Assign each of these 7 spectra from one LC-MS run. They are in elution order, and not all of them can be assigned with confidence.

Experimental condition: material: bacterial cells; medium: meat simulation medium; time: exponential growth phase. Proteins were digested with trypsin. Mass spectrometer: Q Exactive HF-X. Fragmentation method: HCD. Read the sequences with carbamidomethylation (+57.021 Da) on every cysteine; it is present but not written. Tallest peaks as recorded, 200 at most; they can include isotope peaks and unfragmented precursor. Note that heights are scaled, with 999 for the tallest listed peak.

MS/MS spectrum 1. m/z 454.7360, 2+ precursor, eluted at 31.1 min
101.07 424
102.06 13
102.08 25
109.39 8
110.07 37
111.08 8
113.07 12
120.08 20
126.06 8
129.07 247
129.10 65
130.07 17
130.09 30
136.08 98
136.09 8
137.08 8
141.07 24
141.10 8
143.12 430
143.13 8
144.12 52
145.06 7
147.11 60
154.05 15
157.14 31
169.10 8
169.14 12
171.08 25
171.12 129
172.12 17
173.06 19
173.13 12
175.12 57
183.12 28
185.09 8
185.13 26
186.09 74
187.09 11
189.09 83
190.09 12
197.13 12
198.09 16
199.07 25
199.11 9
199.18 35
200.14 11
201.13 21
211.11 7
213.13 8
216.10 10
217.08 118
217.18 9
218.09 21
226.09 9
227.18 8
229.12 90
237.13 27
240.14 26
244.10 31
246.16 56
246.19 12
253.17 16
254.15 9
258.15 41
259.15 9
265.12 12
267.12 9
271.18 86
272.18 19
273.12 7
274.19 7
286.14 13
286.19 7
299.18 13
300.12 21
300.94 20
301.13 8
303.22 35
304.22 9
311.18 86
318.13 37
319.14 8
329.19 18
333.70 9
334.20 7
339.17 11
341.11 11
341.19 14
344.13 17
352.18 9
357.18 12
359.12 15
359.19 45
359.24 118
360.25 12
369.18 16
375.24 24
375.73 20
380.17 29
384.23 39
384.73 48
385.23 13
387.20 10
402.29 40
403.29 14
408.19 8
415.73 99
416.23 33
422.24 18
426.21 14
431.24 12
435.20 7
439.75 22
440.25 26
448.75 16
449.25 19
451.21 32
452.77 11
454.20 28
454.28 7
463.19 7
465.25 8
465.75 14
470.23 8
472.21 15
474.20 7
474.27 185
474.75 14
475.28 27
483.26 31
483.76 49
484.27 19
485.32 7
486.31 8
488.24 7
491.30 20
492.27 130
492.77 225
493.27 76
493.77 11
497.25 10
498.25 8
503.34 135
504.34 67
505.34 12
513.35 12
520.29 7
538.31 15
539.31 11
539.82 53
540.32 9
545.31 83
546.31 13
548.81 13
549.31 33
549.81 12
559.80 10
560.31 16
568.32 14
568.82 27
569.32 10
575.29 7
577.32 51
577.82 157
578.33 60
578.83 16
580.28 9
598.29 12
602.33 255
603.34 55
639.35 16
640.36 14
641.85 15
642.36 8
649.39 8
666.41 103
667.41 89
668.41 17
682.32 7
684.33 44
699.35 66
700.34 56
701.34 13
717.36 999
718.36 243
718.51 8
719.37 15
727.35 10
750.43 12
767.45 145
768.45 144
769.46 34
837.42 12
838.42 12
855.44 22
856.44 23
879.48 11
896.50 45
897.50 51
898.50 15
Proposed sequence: no reliable match

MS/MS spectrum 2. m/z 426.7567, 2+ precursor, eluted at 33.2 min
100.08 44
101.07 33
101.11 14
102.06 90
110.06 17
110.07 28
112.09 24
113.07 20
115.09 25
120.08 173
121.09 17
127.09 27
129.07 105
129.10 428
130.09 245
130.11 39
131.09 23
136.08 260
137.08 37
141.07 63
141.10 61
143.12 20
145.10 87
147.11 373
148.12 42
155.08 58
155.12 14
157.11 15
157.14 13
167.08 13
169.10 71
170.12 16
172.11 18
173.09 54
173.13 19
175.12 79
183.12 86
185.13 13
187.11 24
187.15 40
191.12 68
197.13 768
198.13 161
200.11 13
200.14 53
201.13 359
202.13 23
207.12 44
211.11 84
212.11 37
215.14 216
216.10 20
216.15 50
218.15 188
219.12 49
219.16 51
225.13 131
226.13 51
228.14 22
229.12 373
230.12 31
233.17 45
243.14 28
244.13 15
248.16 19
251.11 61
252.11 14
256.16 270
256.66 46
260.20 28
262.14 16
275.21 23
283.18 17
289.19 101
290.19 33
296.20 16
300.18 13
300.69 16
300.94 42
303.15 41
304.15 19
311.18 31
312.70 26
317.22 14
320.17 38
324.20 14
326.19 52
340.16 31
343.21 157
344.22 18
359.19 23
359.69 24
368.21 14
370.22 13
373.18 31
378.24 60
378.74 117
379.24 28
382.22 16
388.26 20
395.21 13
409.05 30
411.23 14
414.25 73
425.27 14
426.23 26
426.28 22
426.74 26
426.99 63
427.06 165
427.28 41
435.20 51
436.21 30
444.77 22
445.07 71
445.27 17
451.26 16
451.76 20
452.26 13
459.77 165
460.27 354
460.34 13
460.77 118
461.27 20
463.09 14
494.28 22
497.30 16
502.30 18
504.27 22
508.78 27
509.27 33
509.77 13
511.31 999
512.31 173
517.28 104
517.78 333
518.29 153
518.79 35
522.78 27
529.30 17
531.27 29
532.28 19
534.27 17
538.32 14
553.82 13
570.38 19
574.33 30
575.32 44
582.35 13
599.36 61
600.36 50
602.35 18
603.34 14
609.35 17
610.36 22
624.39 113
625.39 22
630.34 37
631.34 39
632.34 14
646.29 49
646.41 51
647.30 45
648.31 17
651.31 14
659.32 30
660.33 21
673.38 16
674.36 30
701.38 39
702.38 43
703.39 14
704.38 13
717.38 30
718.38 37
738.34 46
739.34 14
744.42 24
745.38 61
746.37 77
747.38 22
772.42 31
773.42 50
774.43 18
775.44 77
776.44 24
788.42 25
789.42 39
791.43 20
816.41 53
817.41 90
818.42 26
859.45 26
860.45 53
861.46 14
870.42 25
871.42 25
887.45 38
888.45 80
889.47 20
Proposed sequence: EVIPAPAR (prob. 0.70)
Explained peaks:
y5	511.31
b2	229.12
a2	201.13
y5²⁺	256.16
y5 isotope	512.31
y3	343.21
y6	624.39
a1	102.06
b2-H2O	211.11
y1	175.12
y4	414.25
y3-NH3	326.19
y5²⁺ isotope	256.66
b2 isotope	230.12
IPAP internal	379.24
y6²⁺	312.70
imm R-NH3	112.09
a2 isotope	202.13
y5-NH3	494.28
y6 isotope	625.39
y3 isotope	344.22
y1-H2O	157.11
b3-H2O	324.20

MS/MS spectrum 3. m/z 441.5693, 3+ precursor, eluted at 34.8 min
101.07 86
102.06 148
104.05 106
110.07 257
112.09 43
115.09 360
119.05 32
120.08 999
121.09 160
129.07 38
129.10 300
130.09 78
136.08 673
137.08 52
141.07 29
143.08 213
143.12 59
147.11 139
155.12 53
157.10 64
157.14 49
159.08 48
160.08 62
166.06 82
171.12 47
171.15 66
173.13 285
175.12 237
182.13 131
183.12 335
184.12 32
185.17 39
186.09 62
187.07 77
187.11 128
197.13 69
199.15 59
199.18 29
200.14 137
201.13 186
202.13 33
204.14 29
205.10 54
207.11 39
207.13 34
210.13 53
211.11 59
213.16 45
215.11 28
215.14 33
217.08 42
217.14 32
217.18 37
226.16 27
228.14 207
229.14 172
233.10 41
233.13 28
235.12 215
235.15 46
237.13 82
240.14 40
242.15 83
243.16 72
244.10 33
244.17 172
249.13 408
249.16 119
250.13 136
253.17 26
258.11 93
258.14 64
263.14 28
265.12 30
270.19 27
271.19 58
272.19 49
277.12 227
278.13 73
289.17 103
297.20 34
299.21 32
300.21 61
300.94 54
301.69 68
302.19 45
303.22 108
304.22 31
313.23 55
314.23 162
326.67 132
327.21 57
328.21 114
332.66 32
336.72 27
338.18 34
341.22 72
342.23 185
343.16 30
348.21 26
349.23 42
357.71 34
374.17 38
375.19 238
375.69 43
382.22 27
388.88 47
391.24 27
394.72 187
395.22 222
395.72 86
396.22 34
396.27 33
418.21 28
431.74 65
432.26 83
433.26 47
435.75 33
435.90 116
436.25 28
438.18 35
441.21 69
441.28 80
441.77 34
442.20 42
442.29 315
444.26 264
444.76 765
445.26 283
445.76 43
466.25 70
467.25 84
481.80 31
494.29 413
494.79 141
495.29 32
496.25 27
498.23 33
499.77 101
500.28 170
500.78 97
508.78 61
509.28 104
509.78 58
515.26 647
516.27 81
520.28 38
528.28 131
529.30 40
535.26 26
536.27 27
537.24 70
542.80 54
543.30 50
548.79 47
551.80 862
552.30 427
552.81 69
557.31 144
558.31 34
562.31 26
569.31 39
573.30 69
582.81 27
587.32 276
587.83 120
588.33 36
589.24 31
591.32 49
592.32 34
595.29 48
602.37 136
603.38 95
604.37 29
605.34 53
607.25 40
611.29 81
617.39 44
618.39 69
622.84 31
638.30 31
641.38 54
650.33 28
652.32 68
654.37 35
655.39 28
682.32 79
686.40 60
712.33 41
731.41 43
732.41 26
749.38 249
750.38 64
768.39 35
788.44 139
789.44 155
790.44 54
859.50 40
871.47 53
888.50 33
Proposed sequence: no peptide assigned

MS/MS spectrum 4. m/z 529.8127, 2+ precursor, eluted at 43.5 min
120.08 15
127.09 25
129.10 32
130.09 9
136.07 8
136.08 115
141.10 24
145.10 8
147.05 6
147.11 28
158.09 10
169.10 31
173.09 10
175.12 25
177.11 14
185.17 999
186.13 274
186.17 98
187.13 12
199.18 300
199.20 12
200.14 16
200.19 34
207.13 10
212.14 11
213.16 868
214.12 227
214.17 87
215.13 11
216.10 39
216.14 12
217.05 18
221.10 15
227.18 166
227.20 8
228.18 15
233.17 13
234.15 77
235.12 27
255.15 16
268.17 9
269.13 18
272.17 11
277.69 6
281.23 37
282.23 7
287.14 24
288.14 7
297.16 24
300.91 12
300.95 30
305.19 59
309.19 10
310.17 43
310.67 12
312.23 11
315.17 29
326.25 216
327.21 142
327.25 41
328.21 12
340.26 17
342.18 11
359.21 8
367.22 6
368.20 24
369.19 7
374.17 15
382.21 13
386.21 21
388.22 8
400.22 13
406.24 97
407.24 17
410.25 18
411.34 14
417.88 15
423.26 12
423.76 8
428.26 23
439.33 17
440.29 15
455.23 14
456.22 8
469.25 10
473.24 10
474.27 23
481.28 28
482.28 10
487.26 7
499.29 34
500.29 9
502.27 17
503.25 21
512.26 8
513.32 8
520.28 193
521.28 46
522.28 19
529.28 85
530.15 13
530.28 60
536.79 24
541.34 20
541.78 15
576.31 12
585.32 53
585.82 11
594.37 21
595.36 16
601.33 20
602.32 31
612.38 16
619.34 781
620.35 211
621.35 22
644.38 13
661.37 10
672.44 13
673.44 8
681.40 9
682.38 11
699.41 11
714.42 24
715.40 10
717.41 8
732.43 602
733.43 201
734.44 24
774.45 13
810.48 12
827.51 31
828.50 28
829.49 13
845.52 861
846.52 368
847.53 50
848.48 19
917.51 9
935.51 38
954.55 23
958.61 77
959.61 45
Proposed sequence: NVILPYSPR (prob. 0.40)
Explained peaks:
a2	186.13
b2	214.12
b3	327.21
imm Y	136.08
y5²⁺	310.17
y1	175.12
y4	522.28
y2-NH3	255.15
b4	440.29
b4-NH3	423.26
y5²⁺ isotope	310.67
b3 isotope	328.21
a2 isotope	187.13
b2 isotope	215.13
y2	272.17
y3-NH3	342.18
b3-H2O	309.19
y1-NH3	158.09
y3	359.21
Apparently also in the isolation window: ATNVIVEIAK/2 at m/z 529.32, with y1 147.11, b2 173.09, b3 287.14, b4 386.21, b5 499.29, y6 672.44

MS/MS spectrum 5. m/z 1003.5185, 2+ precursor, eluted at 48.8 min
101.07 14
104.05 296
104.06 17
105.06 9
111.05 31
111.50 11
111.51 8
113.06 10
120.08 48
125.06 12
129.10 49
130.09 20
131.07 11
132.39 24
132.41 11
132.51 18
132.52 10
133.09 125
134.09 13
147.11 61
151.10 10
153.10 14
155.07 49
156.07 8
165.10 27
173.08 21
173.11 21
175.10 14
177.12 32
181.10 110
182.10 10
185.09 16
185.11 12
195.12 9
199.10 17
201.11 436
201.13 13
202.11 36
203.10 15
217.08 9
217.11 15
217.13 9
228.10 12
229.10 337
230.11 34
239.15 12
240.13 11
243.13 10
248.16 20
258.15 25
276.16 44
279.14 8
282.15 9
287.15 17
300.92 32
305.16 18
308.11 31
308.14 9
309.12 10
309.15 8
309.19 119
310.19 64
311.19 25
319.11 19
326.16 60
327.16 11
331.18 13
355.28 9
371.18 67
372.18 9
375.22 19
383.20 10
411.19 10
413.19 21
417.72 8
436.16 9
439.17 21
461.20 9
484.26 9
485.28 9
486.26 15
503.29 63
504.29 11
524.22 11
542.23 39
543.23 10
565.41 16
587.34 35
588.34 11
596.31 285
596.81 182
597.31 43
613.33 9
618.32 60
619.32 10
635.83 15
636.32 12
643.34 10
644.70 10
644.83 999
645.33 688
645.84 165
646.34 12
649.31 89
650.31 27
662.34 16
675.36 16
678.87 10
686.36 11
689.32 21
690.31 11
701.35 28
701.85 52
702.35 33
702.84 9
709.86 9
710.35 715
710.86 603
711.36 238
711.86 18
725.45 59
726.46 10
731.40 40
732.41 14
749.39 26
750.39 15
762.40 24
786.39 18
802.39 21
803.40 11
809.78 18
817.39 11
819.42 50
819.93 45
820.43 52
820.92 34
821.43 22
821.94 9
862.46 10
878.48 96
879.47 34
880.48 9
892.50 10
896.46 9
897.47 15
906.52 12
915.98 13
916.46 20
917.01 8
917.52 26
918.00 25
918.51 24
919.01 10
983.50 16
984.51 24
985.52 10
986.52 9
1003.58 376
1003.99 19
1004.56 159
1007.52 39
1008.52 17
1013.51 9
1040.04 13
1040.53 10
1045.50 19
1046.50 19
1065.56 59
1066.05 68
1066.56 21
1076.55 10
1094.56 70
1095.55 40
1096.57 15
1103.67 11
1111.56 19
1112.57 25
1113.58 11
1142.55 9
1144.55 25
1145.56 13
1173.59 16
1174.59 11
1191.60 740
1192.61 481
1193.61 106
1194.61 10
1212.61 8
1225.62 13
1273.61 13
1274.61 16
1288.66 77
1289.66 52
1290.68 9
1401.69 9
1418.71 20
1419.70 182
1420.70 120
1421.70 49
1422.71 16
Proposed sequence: none found

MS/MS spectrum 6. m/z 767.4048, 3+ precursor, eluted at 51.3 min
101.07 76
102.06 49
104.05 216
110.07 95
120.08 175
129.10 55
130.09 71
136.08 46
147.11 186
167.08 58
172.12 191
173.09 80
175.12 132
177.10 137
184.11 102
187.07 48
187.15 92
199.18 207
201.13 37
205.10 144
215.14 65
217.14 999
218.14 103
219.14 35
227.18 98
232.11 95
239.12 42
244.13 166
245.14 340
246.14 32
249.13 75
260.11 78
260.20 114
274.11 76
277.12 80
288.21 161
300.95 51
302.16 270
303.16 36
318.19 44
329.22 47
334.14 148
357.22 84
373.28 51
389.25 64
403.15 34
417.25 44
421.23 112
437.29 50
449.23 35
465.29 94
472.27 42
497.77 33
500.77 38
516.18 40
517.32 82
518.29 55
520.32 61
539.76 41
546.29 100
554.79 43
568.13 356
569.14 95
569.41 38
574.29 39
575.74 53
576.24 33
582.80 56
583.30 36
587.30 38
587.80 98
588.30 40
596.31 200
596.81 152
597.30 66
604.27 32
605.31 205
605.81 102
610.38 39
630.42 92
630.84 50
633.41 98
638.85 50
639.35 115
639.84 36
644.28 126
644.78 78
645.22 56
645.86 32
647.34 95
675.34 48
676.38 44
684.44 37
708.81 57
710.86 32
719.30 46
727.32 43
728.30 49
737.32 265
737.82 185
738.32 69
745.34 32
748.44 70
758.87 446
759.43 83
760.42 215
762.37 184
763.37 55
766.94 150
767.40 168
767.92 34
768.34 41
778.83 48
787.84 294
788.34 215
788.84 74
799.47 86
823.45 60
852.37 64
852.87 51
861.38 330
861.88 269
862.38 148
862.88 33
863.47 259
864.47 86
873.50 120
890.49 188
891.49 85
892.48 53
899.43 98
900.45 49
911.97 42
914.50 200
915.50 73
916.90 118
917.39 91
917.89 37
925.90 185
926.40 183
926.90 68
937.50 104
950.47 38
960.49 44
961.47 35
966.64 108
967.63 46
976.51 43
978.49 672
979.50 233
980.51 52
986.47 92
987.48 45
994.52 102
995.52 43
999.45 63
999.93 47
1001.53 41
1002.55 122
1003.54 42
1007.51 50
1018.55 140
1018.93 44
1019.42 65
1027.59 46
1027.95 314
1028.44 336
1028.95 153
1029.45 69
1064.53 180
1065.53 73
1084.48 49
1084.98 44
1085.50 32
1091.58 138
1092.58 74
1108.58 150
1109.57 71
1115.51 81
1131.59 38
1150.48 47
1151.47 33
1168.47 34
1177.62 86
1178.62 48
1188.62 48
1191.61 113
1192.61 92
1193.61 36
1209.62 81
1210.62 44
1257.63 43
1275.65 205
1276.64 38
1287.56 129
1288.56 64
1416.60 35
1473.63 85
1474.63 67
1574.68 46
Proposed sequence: no reliable match

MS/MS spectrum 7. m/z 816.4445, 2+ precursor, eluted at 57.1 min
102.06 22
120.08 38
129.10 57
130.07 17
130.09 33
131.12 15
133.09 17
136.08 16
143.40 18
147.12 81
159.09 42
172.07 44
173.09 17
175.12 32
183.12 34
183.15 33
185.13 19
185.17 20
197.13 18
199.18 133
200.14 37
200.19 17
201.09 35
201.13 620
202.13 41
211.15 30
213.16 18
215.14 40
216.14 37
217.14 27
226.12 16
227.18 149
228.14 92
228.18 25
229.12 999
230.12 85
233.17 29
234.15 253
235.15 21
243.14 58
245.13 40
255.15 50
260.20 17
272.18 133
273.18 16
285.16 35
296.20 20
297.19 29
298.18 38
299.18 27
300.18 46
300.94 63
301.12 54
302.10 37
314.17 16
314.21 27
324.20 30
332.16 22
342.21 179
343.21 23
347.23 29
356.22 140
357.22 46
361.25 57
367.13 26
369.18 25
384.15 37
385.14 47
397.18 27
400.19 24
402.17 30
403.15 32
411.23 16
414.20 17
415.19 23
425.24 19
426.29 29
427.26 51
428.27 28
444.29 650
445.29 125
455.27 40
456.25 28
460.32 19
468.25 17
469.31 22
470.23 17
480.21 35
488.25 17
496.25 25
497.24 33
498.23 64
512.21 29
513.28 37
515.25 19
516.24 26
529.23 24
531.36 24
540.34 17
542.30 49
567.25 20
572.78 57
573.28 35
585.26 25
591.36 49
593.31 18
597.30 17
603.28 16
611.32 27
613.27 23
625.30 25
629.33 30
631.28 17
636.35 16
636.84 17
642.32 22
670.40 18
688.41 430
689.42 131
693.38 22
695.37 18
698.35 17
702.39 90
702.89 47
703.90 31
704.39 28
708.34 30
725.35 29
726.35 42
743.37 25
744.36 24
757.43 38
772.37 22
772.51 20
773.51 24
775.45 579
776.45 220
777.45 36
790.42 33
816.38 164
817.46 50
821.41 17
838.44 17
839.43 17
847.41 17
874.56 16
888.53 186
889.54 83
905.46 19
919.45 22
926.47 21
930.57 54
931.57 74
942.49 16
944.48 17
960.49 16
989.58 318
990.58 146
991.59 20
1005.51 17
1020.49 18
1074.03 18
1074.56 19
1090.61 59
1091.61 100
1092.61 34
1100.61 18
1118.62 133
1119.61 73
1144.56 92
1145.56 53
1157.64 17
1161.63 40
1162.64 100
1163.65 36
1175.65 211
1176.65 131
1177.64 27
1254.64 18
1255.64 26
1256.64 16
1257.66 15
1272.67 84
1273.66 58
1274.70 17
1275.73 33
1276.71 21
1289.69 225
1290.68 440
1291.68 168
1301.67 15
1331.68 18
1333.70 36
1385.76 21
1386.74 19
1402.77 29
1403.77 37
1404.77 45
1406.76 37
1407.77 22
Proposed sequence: DLINGETISPFPISK selected as M+1 (prob. 0.90)
Explained peaks:
b2	229.12
y4	444.29
a2	201.13
y7	775.45
y6	688.41
y9	989.58
y2	234.15
y12	1289.69
y7 isotope	776.45
y11	1175.65
y8	888.53
b3	342.21
y9 isotope	990.58
y10	1118.62
y11 isotope	1176.65
y6 isotope	689.42
y4 isotope	445.29
IN internal	228.14
b2 isotope	230.12
y12-NH3	1272.67
y8 isotope	889.54
y1	147.12
y10 isotope	1119.61
y12-NH3 isotope	1273.66
y1-H2O	129.10
NGE internal	301.12
y4-NH3	427.26
y5	591.36
PFPIS internal	542.30
NG internal	172.07
b7-NH3	726.35
a2 isotope	202.13
PF internal	245.13
TI internal	215.14
PFPI internal	455.27
y7-H2O	757.43
imm F	120.08
ISP internal	298.18
b5	513.28
IN-CO internal	200.14
y2-H2O	216.14
y7 2nd isotope	777.45
ING internal	285.16
PI-CO internal	183.15
y1-NH3	130.09
PI internal	211.15
NGET internal	402.17
b3-H2O	324.20
b7-H2O	725.35
y13	1402.77
y3	347.23
b4	456.25
y4-NH3 isotope	428.27
a3	314.21
PF-CO internal	217.14
b5-NH3	496.25
b7	743.37
b6-NH3	625.30
b3 isotope	343.21
imm E	102.06
b6	642.32
y13-NH3²⁺	693.38
SPF internal	332.16
y2 isotope	235.15
y13-NH3	1385.76
y9 2nd isotope	991.59
TI-H2O internal	197.13
y10-H2O	1100.61
y6-H2O	670.40
b8-H2O	838.44
b8-NH3	839.43
INGE internal	414.20
y12-NH3²⁺	636.84
y11-H2O	1157.64
y12-H2O²⁺	636.35
Apparently also in the isolation window: ILELACGTGALAVTLK/2 at m/z 815.47, with b2 227.18, y2 260.20, b3 356.22, y3 361.25, y4 460.32, b4 469.31, y5 531.36, y8 772.51, y10 930.57, y11 1090.61, y14 1403.77